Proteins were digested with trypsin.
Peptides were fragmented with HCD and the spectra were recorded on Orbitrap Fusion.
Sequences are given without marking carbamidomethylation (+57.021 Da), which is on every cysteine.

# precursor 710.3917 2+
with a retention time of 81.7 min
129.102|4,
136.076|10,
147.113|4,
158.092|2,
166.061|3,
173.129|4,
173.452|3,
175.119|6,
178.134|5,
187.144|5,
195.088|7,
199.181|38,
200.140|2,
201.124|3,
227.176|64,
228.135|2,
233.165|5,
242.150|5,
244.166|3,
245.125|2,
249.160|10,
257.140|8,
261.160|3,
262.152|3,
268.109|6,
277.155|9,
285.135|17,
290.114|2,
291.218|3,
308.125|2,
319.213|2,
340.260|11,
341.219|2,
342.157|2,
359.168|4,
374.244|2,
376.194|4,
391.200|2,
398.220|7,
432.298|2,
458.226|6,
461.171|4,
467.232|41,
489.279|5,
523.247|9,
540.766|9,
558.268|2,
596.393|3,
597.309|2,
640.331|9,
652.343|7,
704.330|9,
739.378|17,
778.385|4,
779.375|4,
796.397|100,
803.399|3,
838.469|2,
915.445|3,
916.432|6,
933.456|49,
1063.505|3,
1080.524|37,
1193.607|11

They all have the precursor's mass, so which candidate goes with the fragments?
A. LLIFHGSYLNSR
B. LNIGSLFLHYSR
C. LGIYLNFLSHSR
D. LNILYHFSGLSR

Answer: A
Matched b and y ion counts: 15 for A, 4 for B, 2 for C and 4 for D.

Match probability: 99%
Matched peaks:
immonium Y: 136.076
y1-NH3+: 158.092
y1+: 175.119
internal HG: 195.088
a2+: 199.181
internal LN-CO: 200.140
b2+: 227.176
internal LN: 228.135
internal IF-CO: 233.165
y2-NH3+: 245.125
internal YL-CO: 249.160
internal FH-CO: 257.140
internal IF: 261.160
y2+: 262.152
internal YL: 277.155
internal FH: 285.135
internal GSY-H2O: 290.114
internal GSY: 308.125
b3+: 340.260
internal FHG: 342.157
y3-NH3+: 359.168
internal LIF: 374.244
y3+: 376.194
internal YLN: 391.200
internal IFH: 398.220
y8-H2O++: 458.226
y8++: 467.232
y4+: 489.279
y9++: 540.766
y10++: 597.309
y5+: 652.343
y6+: 739.378
y7-H2O+: 778.385
y7-NH3+: 779.375
y7+: 796.397
y8-H2O+: 915.445
y8-NH3+: 916.432
y8+: 933.456
y9-NH3+: 1063.505
y9+: 1080.524
y10+: 1193.607